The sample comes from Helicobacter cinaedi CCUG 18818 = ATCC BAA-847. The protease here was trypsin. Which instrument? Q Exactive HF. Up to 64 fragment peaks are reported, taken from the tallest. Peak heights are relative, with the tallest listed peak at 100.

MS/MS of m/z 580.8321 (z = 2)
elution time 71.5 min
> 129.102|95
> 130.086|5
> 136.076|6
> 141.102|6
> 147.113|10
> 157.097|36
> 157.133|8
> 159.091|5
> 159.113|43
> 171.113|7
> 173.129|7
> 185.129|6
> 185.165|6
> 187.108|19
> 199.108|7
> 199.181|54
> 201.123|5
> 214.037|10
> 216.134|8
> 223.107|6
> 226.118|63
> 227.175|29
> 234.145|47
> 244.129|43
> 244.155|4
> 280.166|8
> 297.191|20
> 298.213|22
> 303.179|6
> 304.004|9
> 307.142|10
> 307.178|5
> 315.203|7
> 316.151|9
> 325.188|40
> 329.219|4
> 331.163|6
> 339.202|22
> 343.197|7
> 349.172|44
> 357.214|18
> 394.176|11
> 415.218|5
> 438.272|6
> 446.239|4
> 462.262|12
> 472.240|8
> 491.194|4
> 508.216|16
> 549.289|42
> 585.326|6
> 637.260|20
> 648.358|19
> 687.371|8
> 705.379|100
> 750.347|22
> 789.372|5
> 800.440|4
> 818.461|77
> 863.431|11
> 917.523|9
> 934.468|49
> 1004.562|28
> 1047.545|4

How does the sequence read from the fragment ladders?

For precursor m/z 580.8321 and charge 2+: neutral mass 1159.650 Da.

y ladder as read from the C-terminus, with water plus a proton (19.018) as the base:
y1 147.113: +128.095 = K
y2 234.145: +87.032 = S
y3 349.172: +115.027 = D
y5 549.289: +200.117 = a gap that may be L/I + S, or T + V (this step gives no order)
y6 648.358: +99.069 = V
y7 705.379: +57.021 = G
y8 818.461: +113.082 = L/I
y9 917.523: +99.062 = V
y10 1004.562: +87.039 = S
Step from the final y ion to the whole peptide (MH+): 156.09 = a gap that may be R, or G + V (this step gives no order)

Take a proton (1.007) as the start and read the b series from the N-terminus:
b? 157.097: +156.090 = a gap that may be R, or G + V (this step gives no order)
b? 244.129: +87.032 = S
b? 343.197: +99.068 = V

What the steps support is [156.090]SVLGV[200.117]DSK; they leave the rest open. L stands for leucine or isoleucine, which have the same mass.

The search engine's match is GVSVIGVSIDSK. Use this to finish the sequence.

GV weighs 156.090, for the gap of 156.090.
SI weighs 200.116, for the gap of 200.117.
Calculated mass 1159.645 Da; observed 1159.650 Da.

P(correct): 0.99
Peaks accounted for:
a2 129.102
y1-NH3 130.086
y1 147.113
b2 157.097
internal VS-CO 159.113
internal IG 171.113
internal SI-CO 173.129
internal VS 187.108
internal SI 201.123
a3 216.134
b3-H2O 226.118
y2 234.145
b3 244.129
a4 315.203
internal SID 316.151
b4-H2O 325.188
y3-H2O 331.163
b4 343.197
y3 349.172
internal SVIG 357.214
internal VSID 415.218
b5-H2O 438.272
y5 549.289
y6 648.358
y7-H2O 687.371
y7 705.379
y8 818.461
y9 917.523
y10 1004.562
Likely interfering peptide: IIALIENSC[Carbamidomethyl]K/2 at m/z 580.82, with b2 227.175, b3 298.213, y2 307.142, y3 394.176, y4 508.216, y5 637.260, y6 750.347, y7 863.431, y8 934.468, y9 1047.545